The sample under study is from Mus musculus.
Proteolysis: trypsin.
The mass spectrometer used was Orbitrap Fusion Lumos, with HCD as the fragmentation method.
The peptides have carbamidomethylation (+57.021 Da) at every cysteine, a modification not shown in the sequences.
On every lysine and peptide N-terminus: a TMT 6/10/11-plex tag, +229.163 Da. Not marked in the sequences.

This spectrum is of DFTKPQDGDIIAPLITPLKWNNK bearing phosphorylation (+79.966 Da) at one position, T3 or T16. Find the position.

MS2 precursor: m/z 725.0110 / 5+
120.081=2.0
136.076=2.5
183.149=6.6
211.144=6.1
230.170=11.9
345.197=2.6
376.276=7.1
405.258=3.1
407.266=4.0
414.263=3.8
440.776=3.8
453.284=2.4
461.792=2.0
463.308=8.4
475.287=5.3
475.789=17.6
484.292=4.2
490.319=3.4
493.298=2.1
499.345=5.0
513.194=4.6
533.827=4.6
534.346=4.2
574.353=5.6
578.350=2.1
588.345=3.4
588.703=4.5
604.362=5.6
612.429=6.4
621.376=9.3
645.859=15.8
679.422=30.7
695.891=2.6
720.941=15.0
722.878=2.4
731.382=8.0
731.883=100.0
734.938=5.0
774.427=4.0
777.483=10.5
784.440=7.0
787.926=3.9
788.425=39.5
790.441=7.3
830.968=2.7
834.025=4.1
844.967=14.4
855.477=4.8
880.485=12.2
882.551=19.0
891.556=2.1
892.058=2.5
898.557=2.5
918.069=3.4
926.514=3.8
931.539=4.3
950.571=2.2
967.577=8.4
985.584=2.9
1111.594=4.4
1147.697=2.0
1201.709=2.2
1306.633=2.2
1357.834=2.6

Judged by b4 2+ at 475.789, b9 2+ at 731.883 and b10 2+ at 788.425, the fit is to T16 and not to T3. The modification is located at T16, i.e. DFTKPQDGDIIAPLIT(+79.97)PLKWNNK.

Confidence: 99%
Ion assignments:
m/z 120.081: immonium F
m/z 183.149: internal-PL-CO
m/z 211.144: internal-PL
m/z 230.170: intact tag
m/z 345.197: b1
m/z 376.276: y1
m/z 453.284: y7 3+
m/z 475.789: b4 2+
m/z 490.319: y2
m/z 513.194: internal-PQDGD
m/z 574.353: y5 2+
m/z 588.345: b6 2+
m/z 604.362: y3
m/z 645.859: b7 2+
m/z 679.422: y7 2+
m/z 720.941: y8-H3PO4 2+
m/z 722.878: b9-H2O 2+
m/z 731.883: b9 2+
m/z 777.483: y9-H3PO4 2+
m/z 788.425: b10 2+
m/z 790.441: y4
m/z 834.025: y10-H3PO4 2+
m/z 844.967: b11 2+
m/z 880.485: b12 2+
m/z 882.551: y11-H3PO4 2+
m/z 918.069: y12-H3PO4 2+
m/z 931.539: y11 2+
m/z 950.571: b4
m/z 1147.697: y5
m/z 1357.834: y7